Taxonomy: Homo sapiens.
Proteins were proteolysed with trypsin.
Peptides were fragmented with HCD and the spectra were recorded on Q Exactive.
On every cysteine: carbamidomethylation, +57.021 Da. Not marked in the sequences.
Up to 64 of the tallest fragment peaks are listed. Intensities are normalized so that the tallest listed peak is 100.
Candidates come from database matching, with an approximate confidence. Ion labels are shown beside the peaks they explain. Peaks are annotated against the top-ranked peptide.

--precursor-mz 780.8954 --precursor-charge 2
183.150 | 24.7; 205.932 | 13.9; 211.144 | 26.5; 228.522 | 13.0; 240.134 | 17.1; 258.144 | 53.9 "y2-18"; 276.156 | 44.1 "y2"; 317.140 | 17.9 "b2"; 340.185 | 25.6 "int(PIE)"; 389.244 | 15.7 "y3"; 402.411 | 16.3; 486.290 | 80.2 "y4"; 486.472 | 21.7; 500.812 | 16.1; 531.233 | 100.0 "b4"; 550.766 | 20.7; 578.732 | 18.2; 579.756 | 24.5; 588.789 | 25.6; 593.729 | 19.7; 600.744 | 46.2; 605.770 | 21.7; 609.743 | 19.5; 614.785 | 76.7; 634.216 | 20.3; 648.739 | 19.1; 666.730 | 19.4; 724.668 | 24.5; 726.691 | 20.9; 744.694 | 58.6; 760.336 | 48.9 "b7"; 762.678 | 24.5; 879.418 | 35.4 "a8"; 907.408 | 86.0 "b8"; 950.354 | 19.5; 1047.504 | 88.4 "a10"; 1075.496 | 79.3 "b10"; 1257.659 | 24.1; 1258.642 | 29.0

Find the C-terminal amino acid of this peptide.
That is lysine (K).

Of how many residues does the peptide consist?
Its length is 14 residues.

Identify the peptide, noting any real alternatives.
CRVN(deam)SAAFPAPIEK 0.98

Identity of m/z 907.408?
m/z 907.408 is labelled b8, which refers to the first 8 residues (CRVNSAAF), charge 1+.